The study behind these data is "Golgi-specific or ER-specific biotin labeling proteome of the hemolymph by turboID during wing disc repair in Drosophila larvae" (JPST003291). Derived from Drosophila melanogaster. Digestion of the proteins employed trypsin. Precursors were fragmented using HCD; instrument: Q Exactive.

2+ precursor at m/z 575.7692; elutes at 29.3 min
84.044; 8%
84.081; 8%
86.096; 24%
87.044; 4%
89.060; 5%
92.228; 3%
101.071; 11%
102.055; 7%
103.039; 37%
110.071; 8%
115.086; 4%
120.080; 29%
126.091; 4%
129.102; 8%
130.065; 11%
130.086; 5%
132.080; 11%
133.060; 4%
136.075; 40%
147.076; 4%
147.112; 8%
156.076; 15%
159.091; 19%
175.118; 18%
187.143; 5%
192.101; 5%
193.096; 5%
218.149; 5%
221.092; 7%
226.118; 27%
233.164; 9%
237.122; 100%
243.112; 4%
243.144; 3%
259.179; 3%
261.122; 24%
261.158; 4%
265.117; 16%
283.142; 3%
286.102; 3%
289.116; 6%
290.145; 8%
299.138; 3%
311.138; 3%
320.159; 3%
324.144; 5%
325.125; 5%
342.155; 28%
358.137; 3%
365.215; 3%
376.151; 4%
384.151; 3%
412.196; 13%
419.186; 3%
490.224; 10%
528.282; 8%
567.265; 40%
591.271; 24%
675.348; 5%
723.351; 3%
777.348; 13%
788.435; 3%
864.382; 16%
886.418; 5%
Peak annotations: 156.076 (y1 +H), 342.155 (y2 +W), 567.265 (y4 +PQ), 723.351 (y6 +GV), 886.418 (y7 +Y), 265.117 (b2 +TY), 324.144 (y2-H2O), 237.122 (a2), 320.159 (int. YGV), 384.151 (int. YYG), 412.196 (int. PQW), 84.044 (imm(Q-NH3)), 101.071 (imm(Q)), 110.071 (imm(H)), 136.075 (imm(Y)), 159.091 (imm(W))
Assignment: TYYGVPQWH
Estimated probability: 98%
Close rivals: none found
Modifications: none; Calculated monoisotopic mass: 1149.5243 Da; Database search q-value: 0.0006; From protein: Larval serum protein 2 (Lsp2, Q24388); Neutral mass: 1149.524 Da; Residues whose order the peaks leave open: T1-Y2, G4-V5, P6-Q7